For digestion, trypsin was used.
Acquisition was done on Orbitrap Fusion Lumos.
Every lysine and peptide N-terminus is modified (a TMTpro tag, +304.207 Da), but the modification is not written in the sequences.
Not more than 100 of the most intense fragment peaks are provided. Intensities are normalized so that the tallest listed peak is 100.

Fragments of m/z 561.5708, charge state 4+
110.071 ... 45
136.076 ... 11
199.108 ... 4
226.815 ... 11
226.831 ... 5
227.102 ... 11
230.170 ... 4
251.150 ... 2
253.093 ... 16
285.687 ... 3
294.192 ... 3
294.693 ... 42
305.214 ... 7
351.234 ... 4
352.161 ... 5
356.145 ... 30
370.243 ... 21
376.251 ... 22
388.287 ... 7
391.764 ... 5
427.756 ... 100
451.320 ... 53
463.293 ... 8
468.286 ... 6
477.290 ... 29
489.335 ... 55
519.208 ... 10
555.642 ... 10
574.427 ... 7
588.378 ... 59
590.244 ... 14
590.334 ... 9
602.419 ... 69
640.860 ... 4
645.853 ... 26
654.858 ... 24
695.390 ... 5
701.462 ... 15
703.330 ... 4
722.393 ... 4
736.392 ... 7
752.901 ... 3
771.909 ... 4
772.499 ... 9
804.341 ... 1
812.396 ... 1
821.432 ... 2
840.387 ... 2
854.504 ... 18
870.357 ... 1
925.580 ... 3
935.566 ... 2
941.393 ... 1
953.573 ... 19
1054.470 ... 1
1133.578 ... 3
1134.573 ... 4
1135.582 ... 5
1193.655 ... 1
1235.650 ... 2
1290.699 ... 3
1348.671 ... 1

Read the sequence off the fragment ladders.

The precursor at m/z 561.5708, charge 4+, has a neutral mass of 2242.254 Da.

From a start of water plus a proton (19.018), the y ions read from the C-terminal end:
y1 451.320: +432.302 = K(+304.21)
y2 588.378: +137.058 = H
y3 701.462: +113.084 = L/I
y4 772.499: +71.037 = A
y5 935.566: +163.067 = Y
y7 1193.655: +258.089 = possibly E + E
y8 1290.699: +97.044 = P
The gap from the last y ion to the whole peptide (MH+) is 952.56, which corresponds to unidentified residues

From a start of one proton (1.007), the b ions read from the N-terminal end:
b1 376.251: +375.244 = A with the terminal +304.21
b2 489.335: +113.084 = L/I
b3 602.419: +113.084 = L/I
b5 854.504: +252.085 = possibly D + H (order not shown)
b6 953.573: +99.069 = V

That gives ALL<252.085>VP<258.089>YALHK; these steps do not settle the rest. Leu and Ile weigh the same, so both are written L.

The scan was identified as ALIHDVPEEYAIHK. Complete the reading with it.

Gap 252.085 -> HD (252.086)
Gap 258.089 -> EE (258.085)
Total: 2242.261 Da calculated, 2242.254 Da from the precursor.

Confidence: almost certain
Peak annotations: 110.071: immonium H | 136.076: immonium Y | 199.108: PE-28 internal | 227.102: PE internal | 251.150: IH internal | 253.093: HD internal | 294.693: y2^2 | 305.214: intact tag | 351.234: y3^2 | 352.161: HDV internal | 356.145: PEE internal | 370.243: b4^2 | 376.251: b1 | 427.756: b5^2 | 451.320: y1 | 468.286: y5^2 | 477.290: b6^2 | 489.335: b2 | 519.208: PEEY internal | 574.427: a3 | 588.378: y2 | 590.244: PEEYA internal | 590.334: b8^2 | 602.419: b3 | 645.853: y8^2 | 654.858: b9^2 | 695.390: y9^2 | 701.462: y3 | 703.330: PEEYAI internal | 736.392: b10^2 | 752.901: y10^2 | 771.909: b11^2 | 772.499: y4 | 821.432: y11^2 | 854.504: b5 | 925.580: a6 | 935.566: y5 | 953.573: b6 | 1193.655: y7 | 1290.699: y8